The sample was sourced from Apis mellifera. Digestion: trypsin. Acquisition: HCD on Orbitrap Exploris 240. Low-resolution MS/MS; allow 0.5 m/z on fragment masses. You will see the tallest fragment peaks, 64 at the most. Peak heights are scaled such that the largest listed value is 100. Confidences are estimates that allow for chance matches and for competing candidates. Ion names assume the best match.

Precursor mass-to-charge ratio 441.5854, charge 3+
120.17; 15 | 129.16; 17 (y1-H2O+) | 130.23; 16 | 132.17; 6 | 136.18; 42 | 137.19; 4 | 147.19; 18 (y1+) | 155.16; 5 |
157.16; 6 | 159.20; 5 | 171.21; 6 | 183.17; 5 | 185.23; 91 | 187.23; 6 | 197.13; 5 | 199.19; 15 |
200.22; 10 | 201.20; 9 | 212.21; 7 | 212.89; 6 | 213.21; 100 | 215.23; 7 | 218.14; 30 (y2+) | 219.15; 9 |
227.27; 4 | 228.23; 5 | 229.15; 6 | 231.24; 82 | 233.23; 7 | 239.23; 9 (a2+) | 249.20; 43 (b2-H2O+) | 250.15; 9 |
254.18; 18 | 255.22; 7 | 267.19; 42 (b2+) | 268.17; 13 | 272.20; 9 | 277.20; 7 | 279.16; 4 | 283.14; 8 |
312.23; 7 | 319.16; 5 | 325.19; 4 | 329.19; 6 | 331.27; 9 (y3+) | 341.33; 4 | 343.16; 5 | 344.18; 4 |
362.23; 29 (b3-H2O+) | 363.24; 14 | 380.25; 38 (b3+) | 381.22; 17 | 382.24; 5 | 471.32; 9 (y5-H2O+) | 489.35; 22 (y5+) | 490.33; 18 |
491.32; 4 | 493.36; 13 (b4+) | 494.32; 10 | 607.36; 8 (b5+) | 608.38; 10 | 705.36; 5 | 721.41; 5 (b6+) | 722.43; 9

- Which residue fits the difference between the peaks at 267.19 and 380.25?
  The distance between the peaks is 113.06, which fits the residue mass of leucine or isoleucine (L/I), 113.08.

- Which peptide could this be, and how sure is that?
  HELINNLGTIAK [0.99]

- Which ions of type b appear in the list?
  b2, b3, b4, b5 and b6.

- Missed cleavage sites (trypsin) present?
  Zero missed sites.

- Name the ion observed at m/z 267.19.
  m/z 267.19 is labelled b2+, which refers to the first 2 residues (HE), charge 1+.